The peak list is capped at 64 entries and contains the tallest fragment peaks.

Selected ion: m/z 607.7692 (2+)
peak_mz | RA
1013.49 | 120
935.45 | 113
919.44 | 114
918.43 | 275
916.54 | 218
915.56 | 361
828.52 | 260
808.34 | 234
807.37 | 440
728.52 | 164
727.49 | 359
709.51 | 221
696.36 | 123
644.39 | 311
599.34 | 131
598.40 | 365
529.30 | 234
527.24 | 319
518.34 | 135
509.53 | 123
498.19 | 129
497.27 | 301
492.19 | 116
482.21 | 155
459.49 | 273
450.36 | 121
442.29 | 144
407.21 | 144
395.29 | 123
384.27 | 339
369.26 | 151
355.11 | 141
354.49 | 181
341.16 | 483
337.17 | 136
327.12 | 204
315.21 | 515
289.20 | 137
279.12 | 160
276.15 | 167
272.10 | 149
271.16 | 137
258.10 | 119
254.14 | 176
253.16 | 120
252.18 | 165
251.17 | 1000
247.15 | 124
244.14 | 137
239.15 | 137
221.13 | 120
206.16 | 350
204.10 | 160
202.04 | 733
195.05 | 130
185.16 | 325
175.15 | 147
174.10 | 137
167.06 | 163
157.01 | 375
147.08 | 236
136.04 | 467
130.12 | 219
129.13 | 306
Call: SNSTETLS(+79.97)PAK
Reliability: high, 99%
Could also be: -
PTMs: phosphorylation on S8
Error: +0.9 ppm
Protein match: Disintegrin and metalloproteinase domain-containing protein 22 (Adam22, Q9R1V6)
Annotated peaks: 129.13 = y1-H2O; 147.08 = y1; 174.10 = a2; 185.16 = b2-NH3; 202.04 = b2; 271.16 = b3-H2O; 272.10 = b3-NH3; 289.20 = b3; 315.21 = y3; 384.27 = y4-H3PO4; 482.21 = y4; 497.27 = y5-H3PO4; 498.19 = y5-H3PO4 isotope; 696.36 = y6; 727.49 = y7-H3PO4; 728.52 = y7-H3PO4 isotope; 828.52 = y8-H3PO4; 915.56 = y9-H3PO4; 916.54 = y9-H3PO4 isotope; 1013.49 = y9

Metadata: Material from Mus musculus was analysed. Instrument of acquisition: Orbitrap Fusion Lumos. Expect fragment mass errors of up to 0.5 m/z.